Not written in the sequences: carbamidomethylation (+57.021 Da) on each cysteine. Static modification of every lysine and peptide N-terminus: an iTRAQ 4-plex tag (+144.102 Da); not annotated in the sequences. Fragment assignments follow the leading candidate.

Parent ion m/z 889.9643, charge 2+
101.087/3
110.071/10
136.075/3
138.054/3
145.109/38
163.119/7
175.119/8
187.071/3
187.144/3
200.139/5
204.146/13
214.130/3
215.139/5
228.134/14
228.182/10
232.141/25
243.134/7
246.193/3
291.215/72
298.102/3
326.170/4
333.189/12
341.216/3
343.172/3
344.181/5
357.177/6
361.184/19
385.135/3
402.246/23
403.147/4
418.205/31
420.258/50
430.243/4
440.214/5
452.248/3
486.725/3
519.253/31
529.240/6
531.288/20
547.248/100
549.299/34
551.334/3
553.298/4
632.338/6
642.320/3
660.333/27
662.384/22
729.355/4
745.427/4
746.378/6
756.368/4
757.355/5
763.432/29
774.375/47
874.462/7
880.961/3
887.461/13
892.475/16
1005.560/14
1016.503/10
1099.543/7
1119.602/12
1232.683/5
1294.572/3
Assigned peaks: 291.215 = y1 | 420.258 = y2 | 549.299 = y3 | 662.384 = y4 | 763.432 = y5 | 892.475 = y6 | 1005.560 = y7 | 1119.602 = y8 | 1232.683 = y9 | 232.141 = b1 | 361.184 = b2 | 418.205 = b3 | 547.248 = b4 | 660.333 = b5 | 774.375 = b6 | 887.461 = b7 | 1016.503 = b8 | 402.246 = y2-H2O | 531.288 = y3-H2O | 745.427 = y5-H2O | 874.462 = y6-H2O | 343.172 = b2-H2O | 529.240 = b4-H2O | 642.320 = b5-H2O | 756.368 = b6-H2O | 757.355 = b6-NH3 | 1099.543 = b9-H2O | 204.146 = a1 | 333.189 = a2 | 519.253 = a4 | 632.338 = a5 | 746.378 = a6 | 880.961 = parent-H2O++ | 187.071 = int. EG | 187.144 = int. TL-CO | 200.139 = int. LN-CO | 215.139 = int. TL | 228.134 = int. LN | 243.134 = int. EL | 326.170 = int. LET-H2O | 341.216 = int. LNL | 344.181 = int. LET | 357.177 = int. ELN | 145.109 = tag ion
Top hit: SEGELNLETLEEK
Confidence in the match: very strong, 99%
Precursor error: -2.7 ppm; Explained intensity: 90%; Cleavages seen: 12 of 12; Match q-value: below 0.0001; Order taken from the database: none

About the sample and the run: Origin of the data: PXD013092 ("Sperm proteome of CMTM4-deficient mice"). The biological source of the sample is Mus musculus. Experimental condition: material: sperm; itraq mix: Cmtm4 knockout and wild type. The peptides result from digestion with trypsin. Mass spectrometer used: Q Exactive.